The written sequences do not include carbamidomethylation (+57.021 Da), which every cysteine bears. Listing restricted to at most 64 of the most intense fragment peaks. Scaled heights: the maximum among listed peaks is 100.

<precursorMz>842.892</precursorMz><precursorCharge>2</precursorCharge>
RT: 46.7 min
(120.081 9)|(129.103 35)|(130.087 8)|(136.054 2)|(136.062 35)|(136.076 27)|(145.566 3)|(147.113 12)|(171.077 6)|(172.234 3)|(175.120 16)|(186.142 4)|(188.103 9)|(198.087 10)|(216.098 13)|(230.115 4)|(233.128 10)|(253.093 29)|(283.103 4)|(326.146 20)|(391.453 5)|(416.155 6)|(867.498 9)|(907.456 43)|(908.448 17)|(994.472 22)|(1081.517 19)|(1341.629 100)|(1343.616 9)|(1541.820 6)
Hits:
  NTQPYSSPCAGSIFR	90%
Modified residues: only the fixed ones
Monoisotopic mass: 1683.7675 Da
Explained intensity: 59%
Backbone bonds with an ion: 6 of 14
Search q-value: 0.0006
Observed mass: 1683.769 Da
Annotation:
m/z 1341.629: y12
m/z 907.456: y8
m/z 136.076: Y immonium
m/z 994.472: y9
m/z 326.146: b3-H2O
m/z 1081.517: y10
m/z 175.120: y1
m/z 216.098: b2
m/z 198.087: b2-H2O
m/z 120.081: F immonium
m/z 188.103: a2
m/z 230.115: int TQ

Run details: The sample: organism: Bacillus sp. Proteins were digested with trypsin.